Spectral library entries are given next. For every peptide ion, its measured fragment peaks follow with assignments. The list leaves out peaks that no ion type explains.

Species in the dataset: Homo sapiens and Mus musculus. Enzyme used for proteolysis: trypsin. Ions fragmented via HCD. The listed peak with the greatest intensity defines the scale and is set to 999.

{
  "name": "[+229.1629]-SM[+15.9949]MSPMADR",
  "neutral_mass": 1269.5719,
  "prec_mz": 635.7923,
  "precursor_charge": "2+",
  "mz": [112.0867,158.0916,175.1181,230.1693,273.1187,289.2064,290.1440,300.1378,317.2014,344.1521,361.1833,400.2397,464.2368,531.2778,589.2781,595.2800,603.7935,618.3111,676.3065,682.3093,807.3473,846.4027,890.3845,1032.4609],
  "h": [32,96,686,589,60,219,40,33,141,55,34,72,50,101,161,56,999,243,80,69,94,93,42,171],
  "ion": ["imm R-NH3","y1-NH3","y1","whole tag","y2-NH3","a1","y2","int. PMA","b1","y3-NH3","y3","b2-CH4SO","b2","b3-CH4SO","y5","b3","precursor-CH4SO²⁺","b4-CH4SO","y6","b4","y7","b6-CH4SO","y8-CH4SO","b8-CH4SO"]
}
Chance of being right: 0.99